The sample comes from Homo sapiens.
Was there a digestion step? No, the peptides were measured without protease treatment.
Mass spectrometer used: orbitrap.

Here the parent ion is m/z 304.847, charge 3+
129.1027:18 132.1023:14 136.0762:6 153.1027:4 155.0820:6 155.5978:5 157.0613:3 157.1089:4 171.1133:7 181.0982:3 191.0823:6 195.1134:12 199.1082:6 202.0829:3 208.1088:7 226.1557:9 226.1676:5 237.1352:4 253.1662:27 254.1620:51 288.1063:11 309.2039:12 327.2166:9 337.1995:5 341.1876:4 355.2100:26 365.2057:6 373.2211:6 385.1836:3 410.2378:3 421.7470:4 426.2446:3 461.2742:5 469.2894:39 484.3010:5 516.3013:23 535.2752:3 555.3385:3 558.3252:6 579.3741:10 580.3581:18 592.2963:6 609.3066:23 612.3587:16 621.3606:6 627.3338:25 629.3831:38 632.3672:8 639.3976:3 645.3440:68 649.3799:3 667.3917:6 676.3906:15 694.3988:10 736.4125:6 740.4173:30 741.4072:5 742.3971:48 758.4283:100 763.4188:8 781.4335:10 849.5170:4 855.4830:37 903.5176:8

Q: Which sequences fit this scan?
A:
1) RPTPKNSL (prob. 0.99)

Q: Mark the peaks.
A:
  132.1023 y1+
  226.1676 a2+
  237.1352 b2-NH3+
  254.1620 b2+
  327.2166 a3+
  337.1995 b3-H2O+
  355.2100 b3+
  461.2742 y4+
  558.3252 y5+
  580.3581 b5+
  676.3906 b6-H2O+
  694.3988 b6+
  763.4188 b7-H2O+
  781.4335 b7+

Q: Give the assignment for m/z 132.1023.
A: m/z 132.1023 is assigned as y1+, that is, the last residue (L), charge 1+.